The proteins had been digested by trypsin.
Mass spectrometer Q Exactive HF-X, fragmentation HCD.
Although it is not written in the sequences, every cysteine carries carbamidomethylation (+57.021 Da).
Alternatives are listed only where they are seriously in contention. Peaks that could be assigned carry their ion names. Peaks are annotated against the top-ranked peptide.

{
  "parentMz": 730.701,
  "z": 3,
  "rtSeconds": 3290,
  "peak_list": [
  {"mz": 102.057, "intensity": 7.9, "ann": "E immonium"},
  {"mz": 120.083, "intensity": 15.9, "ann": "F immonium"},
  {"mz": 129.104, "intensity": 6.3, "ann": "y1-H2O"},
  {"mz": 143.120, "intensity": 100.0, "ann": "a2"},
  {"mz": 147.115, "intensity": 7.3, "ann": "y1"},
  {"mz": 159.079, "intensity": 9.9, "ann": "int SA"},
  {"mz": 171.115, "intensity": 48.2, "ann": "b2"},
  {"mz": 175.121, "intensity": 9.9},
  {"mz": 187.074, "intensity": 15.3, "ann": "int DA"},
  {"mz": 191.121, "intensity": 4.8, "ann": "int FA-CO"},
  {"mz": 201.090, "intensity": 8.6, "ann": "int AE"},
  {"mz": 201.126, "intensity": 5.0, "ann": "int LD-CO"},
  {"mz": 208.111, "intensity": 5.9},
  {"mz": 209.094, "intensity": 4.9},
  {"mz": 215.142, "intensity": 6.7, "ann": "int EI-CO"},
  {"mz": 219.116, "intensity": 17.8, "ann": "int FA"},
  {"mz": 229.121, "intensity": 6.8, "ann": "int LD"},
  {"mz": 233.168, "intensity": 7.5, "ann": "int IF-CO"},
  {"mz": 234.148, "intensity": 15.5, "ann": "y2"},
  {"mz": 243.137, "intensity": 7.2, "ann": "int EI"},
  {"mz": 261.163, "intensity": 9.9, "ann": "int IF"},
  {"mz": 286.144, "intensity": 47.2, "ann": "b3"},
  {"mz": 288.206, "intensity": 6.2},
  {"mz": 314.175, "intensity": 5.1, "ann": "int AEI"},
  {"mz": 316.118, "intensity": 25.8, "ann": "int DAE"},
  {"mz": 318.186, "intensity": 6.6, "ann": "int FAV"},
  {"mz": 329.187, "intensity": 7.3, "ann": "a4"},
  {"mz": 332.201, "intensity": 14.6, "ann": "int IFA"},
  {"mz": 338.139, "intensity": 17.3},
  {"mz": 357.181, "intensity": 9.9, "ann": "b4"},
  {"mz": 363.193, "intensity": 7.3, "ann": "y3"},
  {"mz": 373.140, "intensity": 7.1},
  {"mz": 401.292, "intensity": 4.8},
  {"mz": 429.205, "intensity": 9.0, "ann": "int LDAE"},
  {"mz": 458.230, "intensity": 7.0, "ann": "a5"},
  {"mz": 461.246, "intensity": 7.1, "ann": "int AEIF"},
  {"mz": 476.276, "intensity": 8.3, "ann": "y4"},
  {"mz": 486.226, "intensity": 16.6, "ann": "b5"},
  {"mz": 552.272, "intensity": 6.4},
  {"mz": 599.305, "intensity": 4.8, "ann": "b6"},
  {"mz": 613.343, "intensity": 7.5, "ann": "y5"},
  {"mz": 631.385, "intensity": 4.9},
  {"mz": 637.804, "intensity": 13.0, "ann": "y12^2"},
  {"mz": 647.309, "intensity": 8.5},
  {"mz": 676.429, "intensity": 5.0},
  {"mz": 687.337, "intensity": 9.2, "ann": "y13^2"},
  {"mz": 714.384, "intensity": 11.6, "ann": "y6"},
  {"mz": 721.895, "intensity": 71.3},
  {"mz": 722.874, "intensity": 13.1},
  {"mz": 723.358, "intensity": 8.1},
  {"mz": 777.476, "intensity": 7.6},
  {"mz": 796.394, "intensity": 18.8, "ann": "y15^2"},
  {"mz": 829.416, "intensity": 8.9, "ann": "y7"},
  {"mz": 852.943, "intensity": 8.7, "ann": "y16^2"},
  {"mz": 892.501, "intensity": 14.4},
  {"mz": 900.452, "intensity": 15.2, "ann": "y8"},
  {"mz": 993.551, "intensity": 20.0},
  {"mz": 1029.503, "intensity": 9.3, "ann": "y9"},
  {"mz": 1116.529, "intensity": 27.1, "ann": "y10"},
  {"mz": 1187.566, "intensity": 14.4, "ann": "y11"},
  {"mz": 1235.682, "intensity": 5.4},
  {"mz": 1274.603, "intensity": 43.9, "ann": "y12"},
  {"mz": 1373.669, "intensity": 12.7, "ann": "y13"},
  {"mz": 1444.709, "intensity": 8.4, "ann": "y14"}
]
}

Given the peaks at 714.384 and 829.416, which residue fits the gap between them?
The residue mass of aspartate (D) is 115.027, which matches the gap of 115.032.

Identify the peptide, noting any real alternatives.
{"GLDAEIFAVSASEADTHLESK": "99%"}